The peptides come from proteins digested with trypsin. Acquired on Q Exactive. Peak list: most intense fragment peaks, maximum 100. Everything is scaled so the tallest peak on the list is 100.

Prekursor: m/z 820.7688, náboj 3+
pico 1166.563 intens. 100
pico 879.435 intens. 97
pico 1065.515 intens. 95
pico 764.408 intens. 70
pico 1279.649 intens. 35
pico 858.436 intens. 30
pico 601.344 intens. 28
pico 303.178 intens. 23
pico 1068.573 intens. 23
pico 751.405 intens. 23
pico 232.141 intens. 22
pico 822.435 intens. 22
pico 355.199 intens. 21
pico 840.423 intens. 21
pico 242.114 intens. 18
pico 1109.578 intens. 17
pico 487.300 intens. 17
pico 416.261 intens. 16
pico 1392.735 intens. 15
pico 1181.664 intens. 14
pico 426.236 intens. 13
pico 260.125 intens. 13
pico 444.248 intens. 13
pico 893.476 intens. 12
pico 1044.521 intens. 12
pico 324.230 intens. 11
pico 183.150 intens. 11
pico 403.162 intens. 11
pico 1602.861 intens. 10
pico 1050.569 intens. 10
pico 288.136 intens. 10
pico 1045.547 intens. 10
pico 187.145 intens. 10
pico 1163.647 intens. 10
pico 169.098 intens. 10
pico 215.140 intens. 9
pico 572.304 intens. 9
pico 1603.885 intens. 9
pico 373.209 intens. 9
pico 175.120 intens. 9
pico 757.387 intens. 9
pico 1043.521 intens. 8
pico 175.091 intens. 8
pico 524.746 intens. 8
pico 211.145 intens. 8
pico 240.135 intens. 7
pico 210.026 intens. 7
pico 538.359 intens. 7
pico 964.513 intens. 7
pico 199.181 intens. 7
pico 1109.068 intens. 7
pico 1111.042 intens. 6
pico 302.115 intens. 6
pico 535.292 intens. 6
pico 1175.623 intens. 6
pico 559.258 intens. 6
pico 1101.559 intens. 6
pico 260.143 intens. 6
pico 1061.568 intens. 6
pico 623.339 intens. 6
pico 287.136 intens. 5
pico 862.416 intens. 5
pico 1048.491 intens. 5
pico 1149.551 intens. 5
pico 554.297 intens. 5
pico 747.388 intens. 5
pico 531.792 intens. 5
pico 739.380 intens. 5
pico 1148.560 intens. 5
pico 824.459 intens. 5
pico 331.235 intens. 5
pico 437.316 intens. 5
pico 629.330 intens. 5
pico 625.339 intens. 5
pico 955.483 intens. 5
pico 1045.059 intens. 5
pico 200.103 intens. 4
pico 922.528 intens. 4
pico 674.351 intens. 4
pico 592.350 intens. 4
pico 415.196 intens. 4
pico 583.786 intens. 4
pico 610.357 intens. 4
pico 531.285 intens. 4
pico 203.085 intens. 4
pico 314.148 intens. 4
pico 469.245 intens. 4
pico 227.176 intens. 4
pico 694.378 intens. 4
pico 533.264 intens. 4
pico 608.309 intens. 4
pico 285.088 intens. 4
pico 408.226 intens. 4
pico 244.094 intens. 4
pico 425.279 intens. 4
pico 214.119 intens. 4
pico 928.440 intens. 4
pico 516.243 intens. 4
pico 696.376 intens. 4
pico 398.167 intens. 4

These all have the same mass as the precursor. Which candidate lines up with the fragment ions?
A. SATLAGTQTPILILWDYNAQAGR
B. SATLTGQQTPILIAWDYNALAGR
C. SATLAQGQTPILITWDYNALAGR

Final answer: C, SATLAQGQTPILITWDYNALAGR.

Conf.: high
Fragment assignments: y10 1166.563, y8 879.435, y9 1065.515, y7 764.408, y11 1279.649, b9 858.436, y6 601.344, y3 303.178, b11 1068.573, y2 232.141, b4-18 355.199, b9-18 840.423, b3-18 242.114, y5 487.300, y4 416.261, y12 1392.735, b12 1181.664, b5-18 426.236, b3 260.125, b5 444.248, int PIL 324.230, int PI-28 183.150, int TWD 403.162, y14 1602.861, b11-18 1050.569, int TW 288.136, int TL-28 187.145, b12-18 1163.647, int TL 215.140, b6 572.304, b4 373.209, y1 175.120, b8 757.387, y9-17^2 524.746, int PI 211.145, int PILIT 538.359, int IL-28 199.181, int WD 302.115, int GQT 287.136, y8-17 862.416, y9-17 1048.491, b6-18 554.297, y7-17 747.388, b8-18 739.380, y10-18 1148.560, int PILI 437.316, b7 629.330, b10 955.483, int AQ 200.103, int QGQT 415.196, y10^2 583.786, int QGQ 314.148, int IL 227.176, y9^2 533.264, int TPIL 425.279